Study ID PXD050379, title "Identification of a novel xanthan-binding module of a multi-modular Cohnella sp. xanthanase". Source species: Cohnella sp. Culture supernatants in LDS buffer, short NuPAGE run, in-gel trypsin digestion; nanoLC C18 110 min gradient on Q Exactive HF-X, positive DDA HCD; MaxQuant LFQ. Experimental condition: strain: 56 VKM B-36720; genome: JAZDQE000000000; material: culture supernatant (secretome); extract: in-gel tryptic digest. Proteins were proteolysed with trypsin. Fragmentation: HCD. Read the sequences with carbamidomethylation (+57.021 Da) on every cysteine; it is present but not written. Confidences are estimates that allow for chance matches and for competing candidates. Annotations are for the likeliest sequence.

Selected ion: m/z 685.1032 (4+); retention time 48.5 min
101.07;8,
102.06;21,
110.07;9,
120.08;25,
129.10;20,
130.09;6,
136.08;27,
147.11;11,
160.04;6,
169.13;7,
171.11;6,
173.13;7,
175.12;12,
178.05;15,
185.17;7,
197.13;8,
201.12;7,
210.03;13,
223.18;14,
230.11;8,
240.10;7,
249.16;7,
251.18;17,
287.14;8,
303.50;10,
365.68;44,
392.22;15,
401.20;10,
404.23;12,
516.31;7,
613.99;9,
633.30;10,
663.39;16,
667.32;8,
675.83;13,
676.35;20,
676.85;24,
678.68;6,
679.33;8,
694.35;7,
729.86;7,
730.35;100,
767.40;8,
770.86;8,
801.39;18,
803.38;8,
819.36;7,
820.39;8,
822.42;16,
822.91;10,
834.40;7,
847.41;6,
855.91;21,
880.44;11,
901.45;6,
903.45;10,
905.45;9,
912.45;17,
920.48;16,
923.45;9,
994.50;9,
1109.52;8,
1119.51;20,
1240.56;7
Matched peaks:
y1 +R: 175.12
y4 +GTA: 404.23
y6 +ND: 633.30
y7 +P: 730.35
y7^2: 365.68
y8 +A: 801.39
y8^2: 401.20
b6: 694.35
b9 +SAA: 923.45
b10 +A: 994.50
b11 +D: 1109.52
b12 +M: 1240.56
b15^2 +KGD: 770.86
b16^2 +V: 820.39
b17^2 +A: 855.91
b18^2 +I: 912.45
y14-NH3^2: 676.85
b6-H2O: 676.35
b8-H2O: 834.40
b9-H2O: 905.45
b13-H2O^2: 675.83
b17-NH3^2: 847.41
b18-H2O^2: 903.45
VA internal: 171.11
QT internal: 230.11
Q immonium: 101.07
H immonium: 110.07
Match: [Acetyl]-AQTHLTSAAADMKGDVAILAPNDGTAR
Confidence: 60%
Could also be: none in contention
Measured neutral mass: 2736.384 Da